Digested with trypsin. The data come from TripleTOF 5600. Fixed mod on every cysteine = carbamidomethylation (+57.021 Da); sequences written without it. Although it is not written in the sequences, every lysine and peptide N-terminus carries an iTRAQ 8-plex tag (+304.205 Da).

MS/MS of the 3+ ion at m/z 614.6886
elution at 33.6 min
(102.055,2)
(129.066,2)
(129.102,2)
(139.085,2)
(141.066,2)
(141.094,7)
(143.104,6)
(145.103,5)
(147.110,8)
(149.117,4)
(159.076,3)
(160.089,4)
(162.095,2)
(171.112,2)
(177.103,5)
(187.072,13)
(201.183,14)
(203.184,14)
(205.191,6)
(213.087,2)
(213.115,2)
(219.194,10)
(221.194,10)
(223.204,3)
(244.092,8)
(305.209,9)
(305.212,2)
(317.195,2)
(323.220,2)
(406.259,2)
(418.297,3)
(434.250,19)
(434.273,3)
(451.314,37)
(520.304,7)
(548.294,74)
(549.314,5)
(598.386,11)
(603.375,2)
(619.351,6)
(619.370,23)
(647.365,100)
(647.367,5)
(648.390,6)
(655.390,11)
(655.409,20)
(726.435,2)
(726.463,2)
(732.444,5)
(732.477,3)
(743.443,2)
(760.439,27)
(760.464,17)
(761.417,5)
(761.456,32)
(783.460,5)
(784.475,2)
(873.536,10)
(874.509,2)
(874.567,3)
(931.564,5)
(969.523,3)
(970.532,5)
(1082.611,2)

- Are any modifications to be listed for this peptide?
  No reportable modification.

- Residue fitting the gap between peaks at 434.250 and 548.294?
  The peaks are 114.044 apart, matching asparagine (N) with residue mass 114.043.

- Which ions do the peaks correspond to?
  102.055 immonium E
244.092 internal GEG
305.209 cleaved tag
406.259 a1
434.250 b1
451.314 y1
520.304 a2
548.294 b2
598.386 y2
619.370 a3
647.367 b3
655.409 y3
726.435 y4
760.439 b4
783.460 y5
873.536 b5
969.523 y7
1082.611 y8

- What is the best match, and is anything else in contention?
    ENVLIGEGAGFK, 99%